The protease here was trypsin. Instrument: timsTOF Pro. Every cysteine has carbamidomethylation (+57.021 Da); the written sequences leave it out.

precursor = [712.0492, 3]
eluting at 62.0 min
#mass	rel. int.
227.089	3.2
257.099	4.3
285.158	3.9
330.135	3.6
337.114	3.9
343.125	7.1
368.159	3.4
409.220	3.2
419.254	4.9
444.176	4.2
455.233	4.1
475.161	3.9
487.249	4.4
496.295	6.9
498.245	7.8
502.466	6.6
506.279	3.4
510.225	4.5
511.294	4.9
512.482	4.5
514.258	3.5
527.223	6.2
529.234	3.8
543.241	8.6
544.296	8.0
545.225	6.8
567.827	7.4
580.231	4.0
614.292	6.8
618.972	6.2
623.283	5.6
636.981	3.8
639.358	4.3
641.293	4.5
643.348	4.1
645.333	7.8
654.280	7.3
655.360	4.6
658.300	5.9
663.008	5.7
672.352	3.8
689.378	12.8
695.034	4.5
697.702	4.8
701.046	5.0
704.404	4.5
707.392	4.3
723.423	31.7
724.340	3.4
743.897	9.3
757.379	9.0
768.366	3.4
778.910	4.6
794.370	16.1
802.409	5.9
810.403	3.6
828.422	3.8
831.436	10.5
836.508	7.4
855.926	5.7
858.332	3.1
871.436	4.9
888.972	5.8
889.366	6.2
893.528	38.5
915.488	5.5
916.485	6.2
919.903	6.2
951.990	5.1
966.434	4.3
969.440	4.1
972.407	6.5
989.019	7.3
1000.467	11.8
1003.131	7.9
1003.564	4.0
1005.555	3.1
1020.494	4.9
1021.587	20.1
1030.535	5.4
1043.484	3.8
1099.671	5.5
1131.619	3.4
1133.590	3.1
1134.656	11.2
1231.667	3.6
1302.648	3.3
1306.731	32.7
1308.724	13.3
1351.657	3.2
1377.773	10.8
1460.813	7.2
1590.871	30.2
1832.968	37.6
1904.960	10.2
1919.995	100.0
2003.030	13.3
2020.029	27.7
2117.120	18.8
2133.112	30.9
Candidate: ITSGNANVAGDIQGLNIHLAR (99%)
Molecular formula: C90H152N30O30
Calculated mass: 2133.1291 Da
Intensity explained: 45%
Measured neutral mass: 2133.126 Da
Stretches of unproven order: I1-T2, G4-A6, N7-V8, G10-D11, N16-I17, H18-R21
Annotation: 455.233: b5-18 | 496.295: y4 | 511.294: y9^2 | 641.293: b7-17 | 689.378: y13^2 | 723.423: y6 | 757.379: b8 | 810.403: b9-18 | 828.422: b9 | 836.508: y7 | 893.528: y8 | 951.990: y19-17^2 | 1000.467: b11 | 1021.587: y9 | 1134.656: y10 | 1231.667: y11-18 | 1306.731: y12 | 1377.773: y13 | 1590.871: y15 | 1832.968: y18 | 1919.995: y19 | 2003.030: y20-18